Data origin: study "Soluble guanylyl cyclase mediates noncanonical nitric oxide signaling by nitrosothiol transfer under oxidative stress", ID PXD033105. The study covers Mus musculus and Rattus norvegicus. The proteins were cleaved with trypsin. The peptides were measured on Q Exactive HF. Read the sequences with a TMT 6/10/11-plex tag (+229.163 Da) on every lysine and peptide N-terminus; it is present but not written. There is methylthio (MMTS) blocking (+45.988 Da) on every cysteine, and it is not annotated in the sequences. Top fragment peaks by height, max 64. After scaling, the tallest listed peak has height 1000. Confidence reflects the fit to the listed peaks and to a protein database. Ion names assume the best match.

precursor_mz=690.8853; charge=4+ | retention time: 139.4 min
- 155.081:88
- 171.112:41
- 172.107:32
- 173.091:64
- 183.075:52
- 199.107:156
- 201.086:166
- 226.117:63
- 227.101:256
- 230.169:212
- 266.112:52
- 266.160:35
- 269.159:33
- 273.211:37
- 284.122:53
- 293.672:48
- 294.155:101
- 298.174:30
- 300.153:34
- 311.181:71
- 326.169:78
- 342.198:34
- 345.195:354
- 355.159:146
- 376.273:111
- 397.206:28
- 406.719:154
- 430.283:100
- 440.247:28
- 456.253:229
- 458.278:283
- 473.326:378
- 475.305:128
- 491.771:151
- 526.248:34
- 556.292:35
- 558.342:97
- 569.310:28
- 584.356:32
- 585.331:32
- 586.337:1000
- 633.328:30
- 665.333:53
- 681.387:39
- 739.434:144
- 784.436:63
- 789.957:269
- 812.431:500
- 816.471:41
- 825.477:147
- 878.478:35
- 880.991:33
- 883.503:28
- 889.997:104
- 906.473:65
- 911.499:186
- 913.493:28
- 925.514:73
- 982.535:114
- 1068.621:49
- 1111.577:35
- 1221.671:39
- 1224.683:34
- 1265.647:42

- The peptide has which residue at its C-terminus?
  Lysine (K)

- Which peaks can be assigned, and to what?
    376.273 y1 +K
  473.326 y2 +P
  1068.621 y8
  739.434 y12++
  789.957 y13++ +T
  825.477 y14++ +A
  889.997 y15++ +E
  925.514 y16++ +A
  345.195 b1 +D
  458.278 b2 +I
  586.337 b3 +Q
  812.431 b5 +PE
  911.499 b6 +V
  982.535 b7 +A
  1111.577 b8 +E
  584.356 y3-NH3
  681.387 y11-NH3++
  816.471 y14-H2O++
  880.991 y15-H2O++
  569.310 b3-NH3
  1265.647 b10-H2O
  430.283 a2
  558.342 a3
  784.436 a5
  883.503 a6
  155.081 int. PG
  171.112 int. VA
  173.091 int. AT
  183.075 int. AE-H2O
  199.107 int. PE-CO
  201.086 int. AE
  226.117 int. QP
  227.101 int. PE
  298.174 int. TVP
  300.153 int. EVA
  311.181 int. PGR
  326.169 int. PEV
  355.159 int. QPE
  397.206 int. PEVA
  526.248 int. PEVAE
  230.169 cleaved tag

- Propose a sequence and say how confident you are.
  {"DIQPEVAEATVPGRPGAELQPK": "99%"}

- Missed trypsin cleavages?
  No, none.

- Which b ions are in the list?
  b1, b2, b3, b5, b6, b7 and b8.